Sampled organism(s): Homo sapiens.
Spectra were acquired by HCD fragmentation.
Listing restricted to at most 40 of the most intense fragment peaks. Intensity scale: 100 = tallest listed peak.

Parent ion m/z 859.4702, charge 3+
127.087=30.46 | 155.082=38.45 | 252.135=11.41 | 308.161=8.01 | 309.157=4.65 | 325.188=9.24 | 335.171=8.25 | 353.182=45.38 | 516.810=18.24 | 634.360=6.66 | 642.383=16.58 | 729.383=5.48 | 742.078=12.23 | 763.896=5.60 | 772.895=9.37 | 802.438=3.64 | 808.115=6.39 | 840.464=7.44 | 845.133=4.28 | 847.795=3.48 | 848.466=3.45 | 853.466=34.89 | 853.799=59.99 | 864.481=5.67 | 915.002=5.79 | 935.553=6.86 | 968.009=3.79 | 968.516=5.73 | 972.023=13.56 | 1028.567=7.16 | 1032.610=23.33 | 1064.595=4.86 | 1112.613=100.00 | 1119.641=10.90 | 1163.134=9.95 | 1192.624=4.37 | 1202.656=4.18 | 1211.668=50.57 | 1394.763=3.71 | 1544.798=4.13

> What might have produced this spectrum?
GPPTPAINTPVHFQSPPPVPGEVLK
Assignment confidence: 99%

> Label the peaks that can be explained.
127.087 [a2] | 155.082 [b2] | 252.135 [b3] | 325.188 [a4] | 335.171 [b4-H2O] | 353.182 [b4] | 516.810 [y10²⁺] | 634.360 [b7] | 642.383 [y6] | 729.383 [b14²⁺] | 763.896 [b15-H2O²⁺] | 772.895 [b15²⁺] | 808.115 [y23³⁺] | 840.464 [y24³⁺] | 853.466 [prec-H2O³⁺] | 853.799 [prec-NH3³⁺] | 864.481 [y16²⁺] | 915.002 [y17²⁺] | 935.553 [y9] | 968.009 [b19²⁺] | 968.516 [b19²⁺+i] | 972.023 [y18²⁺] | 1028.567 [y19²⁺] | 1032.610 [y10] | 1112.613 [y21²⁺] | 1119.641 [y11] | 1163.134 [y22²⁺] | 1202.656 [y23-H2O²⁺] | 1211.668 [y23²⁺] | 1394.763 [y13] | 1544.798 [b15]